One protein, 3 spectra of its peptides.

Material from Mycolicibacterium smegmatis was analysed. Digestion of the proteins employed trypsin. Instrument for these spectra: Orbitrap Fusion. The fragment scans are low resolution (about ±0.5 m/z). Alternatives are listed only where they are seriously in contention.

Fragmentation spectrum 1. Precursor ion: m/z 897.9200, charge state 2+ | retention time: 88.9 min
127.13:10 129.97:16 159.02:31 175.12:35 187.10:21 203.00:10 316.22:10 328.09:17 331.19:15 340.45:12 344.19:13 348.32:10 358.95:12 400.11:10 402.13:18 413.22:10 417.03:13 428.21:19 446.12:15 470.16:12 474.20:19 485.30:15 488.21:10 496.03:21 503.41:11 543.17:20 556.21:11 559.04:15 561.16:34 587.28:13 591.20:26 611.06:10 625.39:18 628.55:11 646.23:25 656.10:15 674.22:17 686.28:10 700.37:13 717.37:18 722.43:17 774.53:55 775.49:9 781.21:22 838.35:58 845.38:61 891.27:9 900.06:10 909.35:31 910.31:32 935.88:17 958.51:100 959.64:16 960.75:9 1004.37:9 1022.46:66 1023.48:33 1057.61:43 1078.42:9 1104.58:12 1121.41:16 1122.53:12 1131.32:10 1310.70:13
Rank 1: SGWDDLVLAGGVESM[Oxidation]SR, probability 0.99
Interpreted peaks: 159.02 Imm-W | 175.12 y1 | 331.19 b3 | 428.21 b4-H2O | 446.12 b4 | 543.17 b5-H2O | 561.16 b5 | 646.23 a6 | 674.22 b6 | 781.21 y7 | 838.35 y8 | 845.38 y16-H2O++ | 909.35 y9 | 1022.46 y10 | 1023.48 y10 iso1 | 1121.41 y11 | 1122.53 y11 iso1

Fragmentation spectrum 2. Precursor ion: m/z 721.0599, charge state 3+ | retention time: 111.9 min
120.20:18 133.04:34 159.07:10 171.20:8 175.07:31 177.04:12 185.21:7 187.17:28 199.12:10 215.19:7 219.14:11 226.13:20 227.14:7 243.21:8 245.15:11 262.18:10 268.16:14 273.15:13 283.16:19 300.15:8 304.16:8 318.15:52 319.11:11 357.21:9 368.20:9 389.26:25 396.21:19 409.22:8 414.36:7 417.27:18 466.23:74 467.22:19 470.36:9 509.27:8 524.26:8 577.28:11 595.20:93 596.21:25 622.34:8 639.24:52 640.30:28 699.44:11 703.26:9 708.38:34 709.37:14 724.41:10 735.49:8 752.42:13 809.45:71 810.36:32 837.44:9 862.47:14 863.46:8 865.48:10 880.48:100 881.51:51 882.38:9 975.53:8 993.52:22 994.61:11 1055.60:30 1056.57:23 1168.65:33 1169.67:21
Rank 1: IGFVPQGIGADLIATIEGFSR, probability 0.99
Interpreted peaks: 120.20 Imm-F | 171.20 b2 | 175.07 y1 | 245.15 y2-NH3 | 262.18 y2 | 300.15 b3-H2O | 318.15 b3 | 389.26 a4 | 409.22 y3 | 417.27 b4 | 466.23 y4 | 467.22 y4 iso1 | 577.28 y5-H2O | 595.20 y5 | 596.21 y5 iso1 | 699.44 b7 | 708.38 y6 | 709.37 y6 iso1 | 809.45 y7 | 810.36 y7 iso1 | 862.47 y8-H2O | 880.48 y8 | 881.51 y8 iso1 | 975.53 y9-H2O | 993.52 y9 | 994.61 y9 iso1 | 1055.60 b11 | 1056.57 b11 iso1 | 1168.65 b12 | 1169.67 b12 iso1

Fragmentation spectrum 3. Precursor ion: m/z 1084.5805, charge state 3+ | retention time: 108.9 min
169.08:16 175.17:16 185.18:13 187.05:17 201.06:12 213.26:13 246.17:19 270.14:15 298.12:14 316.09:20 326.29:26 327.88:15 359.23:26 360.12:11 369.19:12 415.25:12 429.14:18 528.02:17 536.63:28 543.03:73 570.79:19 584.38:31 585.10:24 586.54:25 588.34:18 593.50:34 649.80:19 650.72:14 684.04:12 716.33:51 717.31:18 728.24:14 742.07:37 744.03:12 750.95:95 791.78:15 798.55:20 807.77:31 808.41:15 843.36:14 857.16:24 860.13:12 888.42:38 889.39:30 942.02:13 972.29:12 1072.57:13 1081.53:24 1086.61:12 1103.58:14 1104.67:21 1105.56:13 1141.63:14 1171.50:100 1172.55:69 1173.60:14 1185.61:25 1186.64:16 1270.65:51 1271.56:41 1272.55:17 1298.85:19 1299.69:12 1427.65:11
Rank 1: VRFPNLDETLISDLVLGVVSPVGDQGGDIAR, probability 0.99
Interpreted peaks: 175.17 y1 | 246.17 y2 | 359.23 y3 | 543.03 y11++ | 588.34 y6 | 593.50 b10++ | 649.80 b11++ | 716.33 y7 | 717.31 y7 iso1 | 750.95 b13++ | 807.77 b14++ | 857.16 b15++ | 888.42 y9 | 942.02 b17++ | 1072.57 b9 | 1171.50 y12 | 1172.55 y12 iso1 | 1185.61 b10 | 1186.64 b10 iso1 | 1270.65 y13 | 1271.56 y13 iso1 | 1298.85 b11 | 1299.69 b11 iso1

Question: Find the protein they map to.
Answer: Acetyl-CoA acetyltransferase (MSMEG_5721, A0R466).

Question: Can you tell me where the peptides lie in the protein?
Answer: VRFPNLDETLISDLVLGVVSPVGDQGGDIAR (41-71), SGWDDLVLAGGVESMSR (108-124), IGFVPQGIGADLIATIEGFSR (144-164).

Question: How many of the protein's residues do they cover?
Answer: 17% (69 of 403 residues).